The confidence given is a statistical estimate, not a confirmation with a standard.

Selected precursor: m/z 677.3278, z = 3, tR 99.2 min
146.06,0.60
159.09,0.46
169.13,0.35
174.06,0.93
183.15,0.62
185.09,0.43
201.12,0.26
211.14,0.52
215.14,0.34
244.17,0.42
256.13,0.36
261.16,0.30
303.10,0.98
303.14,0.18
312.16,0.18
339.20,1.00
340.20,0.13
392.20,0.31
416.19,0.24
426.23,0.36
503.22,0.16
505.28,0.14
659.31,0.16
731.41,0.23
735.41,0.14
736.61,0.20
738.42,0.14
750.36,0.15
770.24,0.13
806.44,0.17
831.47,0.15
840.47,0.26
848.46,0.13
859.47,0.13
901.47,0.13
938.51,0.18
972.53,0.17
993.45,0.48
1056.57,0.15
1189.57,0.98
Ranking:
1) [+42.0106]-MELSPLQPVNENMLMNK, probability 0.99
Mods: acetylation on the N-terminus
Elemental formula: C86H144N22O28S3
Backbone bonds with an ion: 11 of 16
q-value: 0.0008
From protein: DNA topoisomerase 2-alpha (Top2a, Q01320)
Location: 1-17
Protein's organism: Mus musculus
Measured neutral mass: 2028.962 Da
Order not fixed by the main ion series: P5-L6, P8-V9, N10-E11, N12-M13, N16-K17
Identified fragments: {"146.06": "a1", "174.06": "b1", "183.15": "int(PL-CO)", "185.09": "int(SP)", "201.12": "int(LS)", "211.14": "int(PL)", "261.16": "y2", "303.10": "b2", "339.20": "int(PLQ)", "392.20": "y3", "416.19": "b3", "426.23": "int(SPLQ)", "503.22": "b4", "505.28": "y4", "659.31": "y11++", "750.36": "y6", "993.45": "y8", "1189.57": "y10"}

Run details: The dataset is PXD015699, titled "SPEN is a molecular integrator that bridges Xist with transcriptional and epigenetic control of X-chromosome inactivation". The sample was prepared from Mus musculus. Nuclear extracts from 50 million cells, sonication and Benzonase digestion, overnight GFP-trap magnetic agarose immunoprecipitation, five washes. Experimental condition: material: nuclear extract; extract: GFP-trap immunoprecipitate. Protease: trypsin. The mass spectrometer used was Q Exactive HF-X, with HCD as the fragmentation method.